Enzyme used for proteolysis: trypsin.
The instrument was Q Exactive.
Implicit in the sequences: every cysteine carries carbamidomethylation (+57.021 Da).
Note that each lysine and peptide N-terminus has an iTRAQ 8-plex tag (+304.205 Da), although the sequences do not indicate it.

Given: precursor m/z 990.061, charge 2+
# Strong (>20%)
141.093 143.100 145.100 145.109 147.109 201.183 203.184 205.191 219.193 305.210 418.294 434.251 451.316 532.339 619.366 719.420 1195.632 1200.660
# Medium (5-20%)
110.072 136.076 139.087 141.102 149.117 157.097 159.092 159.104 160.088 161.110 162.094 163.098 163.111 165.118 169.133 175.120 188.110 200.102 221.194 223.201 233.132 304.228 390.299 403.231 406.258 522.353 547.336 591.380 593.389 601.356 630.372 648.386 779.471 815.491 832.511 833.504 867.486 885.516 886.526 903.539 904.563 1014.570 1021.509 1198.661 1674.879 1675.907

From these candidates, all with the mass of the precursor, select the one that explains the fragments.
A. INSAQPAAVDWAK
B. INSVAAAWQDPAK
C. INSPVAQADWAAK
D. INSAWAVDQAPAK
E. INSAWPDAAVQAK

INSPVAQADWAAK, labeled C. Match counts for b and y ions: 5 for A, 5 for B, 11 for C, 5 for D and 5 for E.

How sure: 0.99
Annotation: 159.092 immonium W; 305.210 whole tag; 390.299 a(1); 418.294 b(1); 451.316 y(1); 522.353 y(2); 532.339 b(2); 591.380 a(3); 593.389 y(3); 601.356 b(3)-H2O; 619.366 b(3); 779.471 y(4); 815.491 b(5); 886.526 b(6); 1014.570 b(7); 1200.660 b(9)